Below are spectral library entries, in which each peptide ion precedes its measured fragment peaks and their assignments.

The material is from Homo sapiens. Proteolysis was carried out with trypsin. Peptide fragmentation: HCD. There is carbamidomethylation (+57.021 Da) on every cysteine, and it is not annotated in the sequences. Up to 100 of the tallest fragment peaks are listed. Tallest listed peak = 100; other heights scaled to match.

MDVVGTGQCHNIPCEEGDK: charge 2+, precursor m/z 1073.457
123.945; 3
126.473; 3
129.102; 5 y1-H2O
130.087; 4 y1-NH3
147.112; 12 y1
175.119; 3
186.124; 5
213.954; 3
247.075; 24 b2
262.139; 5 y2
280.895; 3
319.161; 17 y3
346.143; 27 b3
430.189; 3 y4-H2O
448.201; 14 y4
470.245; 3
515.001; 4
541.294; 19
577.241; 6 y5
632.679; 3
650.224; 4
688.221; 13 internal PCEEGD
737.269; 4 y6
772.315; 4 y13++
834.331; 100 y7
848.926; 4
849.439; 11
850.431; 47
850.931; 60
851.453; 31
851.840; 6
871.965; 4
900.878; 13 y16++
901.896; 4
947.405; 6 y8
950.409; 13 y17++
994.425; 13
1000.926; 4
1010.573; 4
1055.947; 4
1063.452; 4
1064.443; 16 prec-H2O++
1065.455; 23
1098.775; 4
1198.503; 4 y10
1199.490; 14 b11
1285.546; 4
1312.579; 40 b12
1314.565; 17
1315.590; 5
1358.543; 5 y11
1368.631; 4
1498.712; 4
1520.743; 21
1521.763; 27
1701.655; 7
1892.369; 5
Posterior probability: 0.99

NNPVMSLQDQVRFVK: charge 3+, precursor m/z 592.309
113.034; 6
120.080; 11 immonium F
124.039; 7
125.034; 7
129.102; 13 y1-H2O
130.086; 15 y1-NH3
136.075; 9
142.060; 15
147.112; 17 y1
155.117; 7
167.044; 33
169.133; 65
170.055; 13
173.128; 8
175.118; 4
184.071; 59
195.039; 51
195.076; 4
197.127; 40 y3++
201.097; 8 a2
203.120; 5
211.081; 5 b2-H2O
212.065; 60 b2-NH3
219.078; 6 internal MS
221.084; 8
222.086; 9
229.092; 37 b2
239.093; 9
242.149; 3 internal LQ
244.091; 5 internal QD
246.180; 6 y2
249.121; 6
264.096; 13
267.107; 4
268.976; 6
277.117; 12
280.164; 4
285.008; 31
292.091; 13
299.060; 14
309.117; 21 b3-NH3
314.151; 8
326.144; 5 b3
328.167; 10 internal PVM
355.068; 100
363.164; 11
379.232; 8
388.742; 4 y6++
391.158; 6
393.247; 10 y3
397.189; 6
408.185; 8 b4-NH3
415.199; 9 internal PVMS
418.994; 4
421.254; 5
446.253; 4 y7++
501.278; 5 y8-H2O++
501.771; 10 y8-NH3++
510.281; 14 y8++
516.284; 7 y13+++
537.312; 12
542.943; 7
549.352; 20 y4
553.276; 4
566.823; 18 y9++
577.800; 10
610.342; 37 y10++
648.412; 12 y5
651.334; 10
666.855; 5 y11-H2O++
667.350; 7 y11-NH3++
675.860; 80 y11++
705.401; 14
725.393; 26 y12++
759.449; 6 y6-NH3
763.409; 4
765.405; 6 y13-NH3++
771.368; 5
773.920; 54 y13++
776.475; 31 y6
804.472; 4
873.466; 4
874.471; 6 y7-NH3
891.499; 28 y7
905.517; 5
958.490; 4
986.533; 4
1001.542; 4 y8-H2O
1002.537; 10 y8-NH3
1019.556; 23 y8
1073.552; 6
1074.576; 4
1105.545; 6
1132.642; 9 y9
1176.607; 4
1204.619; 12
1205.591; 6
1219.668; 18 y10
1222.636; 5
1350.711; 14 y11
Posterior probability: 0.99

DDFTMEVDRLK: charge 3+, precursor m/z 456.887
101.071; 2
101.108; 2 immonium K
102.055; 16 immonium E
103.054; 3
104.053; 13 immonium M
110.071; 3
114.054; 2
115.087; 3
119.049; 2
120.081; 100 immonium F
121.128; 2
128.070; 3
129.102; 21 y1-H2O
130.050; 3
130.065; 7
130.086; 13 y1-NH3
133.060; 2
133.086; 3
134.045; 4
136.076; 22
141.065; 2
142.049; 2
143.044; 3
143.118; 2
147.113; 22 y1
150.058; 3
155.081; 2
157.097; 14
159.076; 2
159.090; 3
159.113; 2
167.046; 2
173.092; 3
175.479; 2
176.107; 11
183.112; 2
185.055; 50
186.125; 2
187.107; 2
201.086; 2
201.123; 6
203.066; 28 a2
205.100; 19 internal TM-CO
215.085; 2 internal TM-H2O
215.138; 3
221.128; 15 internal FT-CO
231.061; 17 b2
231.112; 3 internal FT-H2O
233.095; 13 internal TM
233.163; 2
235.107; 11 internal DF-CO
247.108; 3
249.122; 13 internal FT
261.089; 4 internal ME
261.157; 2
262.139; 3
263.103; 2 internal DF
275.994; 3
277.000; 8
294.181; 2
315.699; 3 y5++
325.212; 4
347.204; 2
362.138; 2 internal TME
371.216; 4 y6-H2O++
380.216; 2 y6++
406.866; 2
416.297; 14 y3
425.196; 3
427.732; 2
430.888; 2
439.256; 2
445.739; 28 y7++
447.882; 4
449.936; 2
472.272; 3
496.209; 2
496.267; 29 y8++
501.255; 2
531.323; 14 y4
555.285; 2
560.792; 4 y9-H2O++
562.628; 3
569.797; 10 y9++
630.391; 22 y5
650.344; 3
741.420; 4 y6-H2O
759.436; 37 y6
890.475; 23 y7
891.466; 7
991.512; 8 y8
Posterior probability: 0.99

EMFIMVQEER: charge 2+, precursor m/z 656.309
102.055; 5 a1
103.022; 4
104.053; 3 immonium M
110.072; 4
113.364; 3
118.999; 4
120.081; 52 immonium F
120.964; 3
128.726; 3
129.066; 4
129.328; 3
131.546; 3
133.328; 3
134.994; 16
136.076; 5
140.481; 3
140.983; 3
143.708; 3
159.080; 3
160.043; 6
162.846; 3
166.966; 4
167.082; 5
175.119; 3 y1
176.020; 13
178.053; 34
180.055; 3
180.277; 3
180.319; 3
185.092; 12
187.867; 3
187.900; 3
189.586; 3
193.759; 3
202.905; 3
203.020; 13
210.025; 55
223.047; 3
233.088; 2
233.095; 26 a2
233.165; 18
239.114; 3
240.098; 5
243.080; 6 b2-H2O
247.051; 3
249.095; 3
260.042; 3
261.090; 30 b2
262.057; 4
265.906; 3
271.944; 3
272.369; 3
293.201; 3
293.840; 3
295.674; 3
304.162; 5 y2
304.297; 19
306.598; 3
312.452; 3
362.153; 4
390.148; 20 b3-H2O
408.158; 16 b3
414.836; 3
433.202; 6 y3
444.010; 4
445.013; 7
475.237; 4
503.233; 6 b4-H2O
521.245; 4 b4
561.263; 19 y4
660.332; 37 y5
667.805; 6
709.384; 4
741.339; 15
767.187; 4
791.372; 100 y6
849.759; 4
904.457; 52 y7
1051.525; 29 y8
1064.036; 3
1093.758; 3
Posterior probability: 0.99

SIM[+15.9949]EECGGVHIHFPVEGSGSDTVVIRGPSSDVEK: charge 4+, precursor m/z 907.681
129.102; 15 y1-H2O
130.086; 13 y1-NH3
136.076; 7
147.113; 22 y1
169.134; 20 internal PV-CO
173.128; 100 a2
186.087; 11
197.129; 14 internal PV
201.123; 37 b2
223.156; 9
229.118; 7 internal VE
240.134; 6
243.109; 12
244.165; 19
258.144; 22 y2-H2O
259.075; 9 internal M[+15.9949]E-H2O
276.155; 27 y2
277.085; 38 internal M[+15.9949]E
285.135; 16 internal HF
289.122; 15
326.172; 10 internal PVE
348.157; 30 b3
354.142; 10
375.224; 19 y3
387.005; 8
388.118; 6 internal M[+15.9949]EE-H2O
406.127; 20 internal M[+15.9949]EE
413.203; 8 b4-CH4SO
477.202; 10 b4
574.224; 9
583.740; 9
584.242; 11
600.274; 9
669.801; 10
693.884; 19 y13++
706.025; 8
720.795; 6
756.333; 6
757.330; 16 b13++
761.350; 11
784.137; 8
800.389; 10 y23+++
841.903; 8
842.157; 8
857.904; 10
876.935; 7
882.376; 8
883.774; 6 y25+++
895.448; 18 y18++
895.949; 26 y18++ iso1
902.824; 9
929.814; 6
950.961; 10 y19-H2O++
954.816; 17 y28+++
959.448; 8
959.965; 29 y19++
1002.490; 9
1008.161; 23 y29+++
1022.431; 6
1045.837; 13
1049.029; 7 y21-H2O++
1051.508; 13
1058.028; 53 y21++
1058.529; 79 y21++ iso1
1085.506; 9
1087.568; 6 y10
1088.182; 6
1092.078; 6
1094.181; 11 y31+++
1095.191; 18
1098.185; 10
1116.849; 9
1122.196; 11
1131.564; 13 y22++
1132.064; 30 y22++ iso1
1143.197; 11 y32+++
1143.865; 11
1165.318; 6
1174.584; 9
1176.066; 6
1186.639; 10 y11
1191.605; 14
1200.090; 11 y23++
1200.602; 23
1201.089; 15
1210.577; 11
1245.586; 7
1256.625; 8 y24++
1299.638; 7
1314.550; 6
1325.128; 8
1325.647; 11
1387.750; 6
1440.191; 7
1454.652; 10
1502.775; 6
1503.704; 10
1545.716; 15
1567.730; 6 y30-NH3++
1645.799; 10
Posterior probability: 0.99